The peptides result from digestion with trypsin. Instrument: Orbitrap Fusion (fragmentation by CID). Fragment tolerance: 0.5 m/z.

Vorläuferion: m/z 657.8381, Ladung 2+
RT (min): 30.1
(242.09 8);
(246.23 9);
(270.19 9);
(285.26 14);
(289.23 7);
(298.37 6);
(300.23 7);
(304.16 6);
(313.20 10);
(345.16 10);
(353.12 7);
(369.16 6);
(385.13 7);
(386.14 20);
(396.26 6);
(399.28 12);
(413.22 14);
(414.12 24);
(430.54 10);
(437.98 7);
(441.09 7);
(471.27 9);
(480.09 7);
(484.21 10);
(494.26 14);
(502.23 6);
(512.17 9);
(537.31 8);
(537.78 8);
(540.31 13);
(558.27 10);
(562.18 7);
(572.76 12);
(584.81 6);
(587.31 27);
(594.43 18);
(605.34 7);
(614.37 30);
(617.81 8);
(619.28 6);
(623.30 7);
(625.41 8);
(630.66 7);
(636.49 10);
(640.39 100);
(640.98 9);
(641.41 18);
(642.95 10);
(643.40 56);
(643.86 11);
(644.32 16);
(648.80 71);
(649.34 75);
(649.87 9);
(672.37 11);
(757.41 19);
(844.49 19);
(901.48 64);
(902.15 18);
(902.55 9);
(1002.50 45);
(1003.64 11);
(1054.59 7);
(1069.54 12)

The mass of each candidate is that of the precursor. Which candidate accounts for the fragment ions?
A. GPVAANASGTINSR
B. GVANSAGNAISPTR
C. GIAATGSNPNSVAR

Answer: C

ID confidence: 0.99
Ion assignments:
648.80 parent-H2O(2+)
901.48 y9
643.40 y6
1002.50 y10
757.41 y7
844.49 y8
285.26 a4
540.31 b7-H2O
572.76 y12(2+)
1069.54 b12
672.37 b8
1003.64 y10 iso1
345.16 y3
558.27 b7
313.20 b4
471.27 b6
246.23 y2
537.31 y11(2+)
242.09 b3
625.41 y6-H2O
396.26 b5-H2O